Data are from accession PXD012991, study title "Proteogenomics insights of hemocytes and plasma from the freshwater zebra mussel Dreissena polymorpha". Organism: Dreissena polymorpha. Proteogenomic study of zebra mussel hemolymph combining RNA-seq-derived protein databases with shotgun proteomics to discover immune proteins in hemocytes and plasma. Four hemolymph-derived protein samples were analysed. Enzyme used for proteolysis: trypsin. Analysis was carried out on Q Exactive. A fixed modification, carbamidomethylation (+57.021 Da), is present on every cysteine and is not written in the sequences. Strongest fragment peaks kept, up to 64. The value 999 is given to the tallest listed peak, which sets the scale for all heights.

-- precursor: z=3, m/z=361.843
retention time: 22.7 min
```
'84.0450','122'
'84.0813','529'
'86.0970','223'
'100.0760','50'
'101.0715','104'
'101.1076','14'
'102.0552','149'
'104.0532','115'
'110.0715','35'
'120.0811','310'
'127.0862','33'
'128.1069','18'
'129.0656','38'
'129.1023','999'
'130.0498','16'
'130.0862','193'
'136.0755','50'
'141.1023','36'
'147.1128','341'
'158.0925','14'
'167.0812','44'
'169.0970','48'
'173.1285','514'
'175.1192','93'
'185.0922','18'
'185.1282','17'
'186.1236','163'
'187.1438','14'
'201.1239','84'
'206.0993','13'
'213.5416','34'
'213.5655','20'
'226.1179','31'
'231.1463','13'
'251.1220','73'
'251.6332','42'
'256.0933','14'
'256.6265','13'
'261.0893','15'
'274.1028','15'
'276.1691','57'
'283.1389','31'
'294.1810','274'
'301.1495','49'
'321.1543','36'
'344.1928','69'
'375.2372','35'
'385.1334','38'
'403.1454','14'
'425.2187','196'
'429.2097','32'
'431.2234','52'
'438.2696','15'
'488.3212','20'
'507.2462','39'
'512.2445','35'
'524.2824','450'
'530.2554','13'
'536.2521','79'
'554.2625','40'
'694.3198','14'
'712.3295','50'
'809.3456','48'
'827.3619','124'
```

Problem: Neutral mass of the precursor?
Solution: M = (m/z − 1.00728) × 3 = 1082.507 Da.

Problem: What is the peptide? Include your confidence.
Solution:
1) AGKDGTEMFK (confidence 0.99)

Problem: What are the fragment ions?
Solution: E-H2O immonium 84.0450, K-NH3 immonium 84.0813, a2 101.0715, K immonium 101.1076, E immonium 102.0552, M immonium 104.0532, b3-H2O(2+) 120.0811, b2 129.0656, y1-H2O 129.1023, y1-NH3 130.0862, y1 147.1128, int DGT-H2O 256.0933, b6-H2O(2+) 256.6265, int DGT 274.1028, y2-H2O 276.1691, y2 294.1810, int GKD 301.1495, int DGTE 403.1454, y3 425.2187, b5 429.2097, b6-H2O 512.2445, b6 530.2554, y4-H2O 536.2521, y4 554.2625, y6-H2O 694.3198, y6 712.3295, y7-H2O 809.3456, y7 827.3619

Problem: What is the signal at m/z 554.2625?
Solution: mz=554.2625; ion=y4; description=the last 4 residues (EMFK), charge 1+

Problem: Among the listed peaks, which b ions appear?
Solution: b2, b5 and b6.